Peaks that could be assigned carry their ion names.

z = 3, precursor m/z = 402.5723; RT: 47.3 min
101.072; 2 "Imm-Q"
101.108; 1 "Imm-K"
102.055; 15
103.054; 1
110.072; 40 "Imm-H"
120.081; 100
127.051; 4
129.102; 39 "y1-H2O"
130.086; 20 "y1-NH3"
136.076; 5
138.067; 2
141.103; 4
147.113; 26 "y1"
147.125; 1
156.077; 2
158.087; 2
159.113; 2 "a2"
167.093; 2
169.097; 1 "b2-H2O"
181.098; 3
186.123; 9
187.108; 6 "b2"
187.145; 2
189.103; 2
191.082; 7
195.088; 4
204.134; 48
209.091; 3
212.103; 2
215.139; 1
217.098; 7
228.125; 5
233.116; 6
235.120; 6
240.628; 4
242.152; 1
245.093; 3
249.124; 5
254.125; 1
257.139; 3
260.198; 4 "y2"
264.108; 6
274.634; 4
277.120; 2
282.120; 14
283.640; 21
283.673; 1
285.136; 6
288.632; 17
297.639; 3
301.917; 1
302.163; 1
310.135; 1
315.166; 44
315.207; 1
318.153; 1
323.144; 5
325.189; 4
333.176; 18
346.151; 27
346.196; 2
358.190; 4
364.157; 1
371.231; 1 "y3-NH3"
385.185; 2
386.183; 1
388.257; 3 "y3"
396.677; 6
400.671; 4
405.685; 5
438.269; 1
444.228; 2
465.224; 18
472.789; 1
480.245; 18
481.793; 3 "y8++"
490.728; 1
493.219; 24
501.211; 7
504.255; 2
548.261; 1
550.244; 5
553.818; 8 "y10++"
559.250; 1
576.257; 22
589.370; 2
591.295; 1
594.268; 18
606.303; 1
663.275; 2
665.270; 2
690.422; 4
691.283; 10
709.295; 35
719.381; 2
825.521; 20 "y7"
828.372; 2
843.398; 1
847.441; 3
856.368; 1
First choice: VSGHPNIIQLK (confidence 0.99)
Precursor mass error: +1.9 ppm
Explained intensity: 21%
Bonds covered: 7 of 10
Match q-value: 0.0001
Protein match: Phosphorylase b kinase gamma catalytic chain, skeletal muscle/heart isoform (Phkg1, P07934)
Residues: 81-91
Neutral mass: 1204.695 Da
Residues the ladder does not order: P5-I8

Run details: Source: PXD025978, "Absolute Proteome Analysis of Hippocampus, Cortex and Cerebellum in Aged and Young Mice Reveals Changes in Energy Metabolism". This sample is of Mus musculus origin. The sample: strain: C57BL/10J; extract: SDS lysate, MED FASP LysC and trypsin digest. The digest was prepared with trypsin. The peptide ions were fragmented by HCD; the mass spectrometer was Q Exactive HF.